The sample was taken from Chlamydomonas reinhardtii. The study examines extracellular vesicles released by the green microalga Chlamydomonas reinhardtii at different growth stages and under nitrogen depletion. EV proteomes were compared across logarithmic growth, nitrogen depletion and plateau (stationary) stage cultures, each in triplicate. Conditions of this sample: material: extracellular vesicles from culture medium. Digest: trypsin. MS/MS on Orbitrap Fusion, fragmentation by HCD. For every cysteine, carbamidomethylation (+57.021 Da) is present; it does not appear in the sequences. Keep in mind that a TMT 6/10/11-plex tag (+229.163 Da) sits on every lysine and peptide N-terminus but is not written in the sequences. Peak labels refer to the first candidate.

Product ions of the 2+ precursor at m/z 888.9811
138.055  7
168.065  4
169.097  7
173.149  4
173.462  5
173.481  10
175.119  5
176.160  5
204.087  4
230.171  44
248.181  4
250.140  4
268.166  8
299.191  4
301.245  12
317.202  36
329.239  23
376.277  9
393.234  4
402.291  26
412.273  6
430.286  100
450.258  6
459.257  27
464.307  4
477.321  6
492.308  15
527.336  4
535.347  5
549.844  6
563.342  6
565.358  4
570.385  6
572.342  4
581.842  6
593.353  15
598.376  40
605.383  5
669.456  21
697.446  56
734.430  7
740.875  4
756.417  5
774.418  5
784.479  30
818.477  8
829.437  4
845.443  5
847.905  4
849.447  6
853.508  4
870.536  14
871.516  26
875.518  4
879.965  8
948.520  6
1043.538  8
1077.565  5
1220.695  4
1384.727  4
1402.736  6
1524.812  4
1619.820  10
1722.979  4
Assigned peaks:
y1: 376.277
y2: 477.321
y4: 605.383
y5: 734.430
y6: 849.447
y7: 948.520
y8: 1077.565
y11: 1384.727
b1: 393.234
b2: 450.258
b3: 563.342
b5: 829.437
b7: 1043.538
a3: 535.347
whole tag: 230.171
Leading candidate: YGLHEVDEGATK, 0.90
Mods: only the fixed ones; Formula: C73[13C]8H127N17[15N]2O25; Precursor mass error: +0.9 ppm; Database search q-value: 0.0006; Observed mass: 1775.948 Da